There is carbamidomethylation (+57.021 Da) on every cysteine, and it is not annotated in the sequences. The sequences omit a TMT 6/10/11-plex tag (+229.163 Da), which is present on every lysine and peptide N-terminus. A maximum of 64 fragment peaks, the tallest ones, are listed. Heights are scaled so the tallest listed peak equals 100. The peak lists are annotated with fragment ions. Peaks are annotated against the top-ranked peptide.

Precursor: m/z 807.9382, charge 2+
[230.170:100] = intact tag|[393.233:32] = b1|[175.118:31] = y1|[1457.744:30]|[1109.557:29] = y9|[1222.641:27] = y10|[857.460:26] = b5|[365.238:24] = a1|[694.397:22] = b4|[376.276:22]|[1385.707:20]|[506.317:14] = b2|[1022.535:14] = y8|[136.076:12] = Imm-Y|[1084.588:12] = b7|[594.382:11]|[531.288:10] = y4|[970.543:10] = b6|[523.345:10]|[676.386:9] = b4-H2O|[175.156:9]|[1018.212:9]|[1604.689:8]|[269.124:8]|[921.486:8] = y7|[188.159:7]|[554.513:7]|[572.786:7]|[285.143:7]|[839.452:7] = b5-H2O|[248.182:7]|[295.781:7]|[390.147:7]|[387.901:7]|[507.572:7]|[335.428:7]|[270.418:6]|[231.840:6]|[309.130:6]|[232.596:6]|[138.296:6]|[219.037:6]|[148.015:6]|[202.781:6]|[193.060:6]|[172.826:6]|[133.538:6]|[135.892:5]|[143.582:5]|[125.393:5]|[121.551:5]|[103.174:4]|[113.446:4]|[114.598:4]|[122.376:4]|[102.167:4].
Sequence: YISTYINVQER
Confidence in the match: 99%
Mods: only the fixed ones
Formula: C70[13C]4H116N17[15N]O22
Mass error: +0.1 ppm
Backbone bonds with an ion: 8 of 10
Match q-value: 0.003
Protein: E3 SUMO-protein ligase RanBP2 (Ranbp2, Q9ERU9)
Precursor neutral mass: 1613.862 Da
Order not fixed by the main ion series: V8-E10

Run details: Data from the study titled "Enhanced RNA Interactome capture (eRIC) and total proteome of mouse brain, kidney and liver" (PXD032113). Sample from Mus musculus. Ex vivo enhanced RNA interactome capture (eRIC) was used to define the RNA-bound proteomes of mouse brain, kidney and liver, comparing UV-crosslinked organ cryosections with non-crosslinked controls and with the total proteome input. Sample details: strain: C57BL/6J; genotype: wild type. The digestion used trypsin. Instrument = Orbitrap Fusion Lumos.